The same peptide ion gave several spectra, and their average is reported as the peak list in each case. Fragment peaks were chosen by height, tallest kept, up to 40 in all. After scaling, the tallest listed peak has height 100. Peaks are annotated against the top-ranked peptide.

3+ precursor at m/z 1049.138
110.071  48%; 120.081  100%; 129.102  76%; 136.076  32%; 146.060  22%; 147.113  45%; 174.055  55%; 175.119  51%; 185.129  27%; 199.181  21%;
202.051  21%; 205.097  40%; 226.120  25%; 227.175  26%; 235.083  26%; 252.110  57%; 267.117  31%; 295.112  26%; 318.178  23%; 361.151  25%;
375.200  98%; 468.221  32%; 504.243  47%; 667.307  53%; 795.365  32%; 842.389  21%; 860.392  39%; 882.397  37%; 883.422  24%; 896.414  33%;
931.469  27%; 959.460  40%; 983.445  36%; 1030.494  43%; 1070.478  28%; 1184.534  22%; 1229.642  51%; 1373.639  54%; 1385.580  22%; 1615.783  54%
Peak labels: 147.113 y1; 318.178 y3; 375.200 y4; 504.243 y5; 667.307 y6; 795.365 y7; 896.414 y8; 983.445 y9; 1070.478 y10; 205.097 b2; 860.392 b9; 959.460 b10; 1030.494 b11; 1373.639 b14; 129.102 y1-H2O; 361.151 b4-H2O; 842.389 b9-H2O; 931.469 a10; 185.129 internal-AI; 110.071 imm H; 120.081 imm F; 136.076 imm Y
Leading candidate: FGSSISGSHVAIDDIEGAW[Dioxidation]NSSTQYEGGNK
ID confidence: 0.99
PTMs: dioxidation on W19; Chemical formula: C133H197N37O52; Calculated monoisotopic mass: 3144.3908 Da; Explained intensity: 62%; Protein: Glutamine synthetase (glnA, P0A9C5); Position in protein: 141-170; Protein's organism: Escherichia coli

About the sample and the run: This one is from Escherichia coli. Fragmentation method: HCD.